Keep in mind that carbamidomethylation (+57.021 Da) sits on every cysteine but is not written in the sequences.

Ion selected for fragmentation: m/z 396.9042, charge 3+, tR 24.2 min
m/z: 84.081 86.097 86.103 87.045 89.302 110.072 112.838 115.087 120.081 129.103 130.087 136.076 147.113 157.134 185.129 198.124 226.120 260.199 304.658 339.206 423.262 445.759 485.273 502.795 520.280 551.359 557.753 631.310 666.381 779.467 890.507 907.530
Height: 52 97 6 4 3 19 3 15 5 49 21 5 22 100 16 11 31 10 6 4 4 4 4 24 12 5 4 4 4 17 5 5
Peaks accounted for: 84.081 -> imm(K-NH3) | 86.097 -> imm(L/I) | 129.103 -> y1-H2O | 130.087 -> y1-NH3 | 136.076 -> imm(Y) | 147.113 -> y1 | 157.134 -> a2 | 185.129 -> b2 | 198.124 -> int. PQ-CO | 226.120 -> int. PQ | 260.199 -> y2 | 339.206 -> int. IPQ | 423.262 -> y3 | 445.759 -> y7-NH3^2+ | 485.273 -> int. QIDK | 502.795 -> y8^2+ | 520.280 -> int. IDKY | 551.359 -> y4 | 666.381 -> y5 | 779.467 -> y6 | 890.507 -> y7-NH3 | 907.530 -> y7
Match: AIPQIDKYLK (prob. 99%)
Chemical formula: C56H93N13O15
Explained intensity: 88%
Bond coverage: 8 of 9
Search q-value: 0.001
Observed mass: 1187.691 Da

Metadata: Sample species: Homo sapiens. Recorded for this sample: material: cell lysate GST pull-down; extract: GST affinity purification, tryptic peptides. Proteolysis: trypsin. For these measurements the instrument was Q Exactive and fragmentation was done by HCD.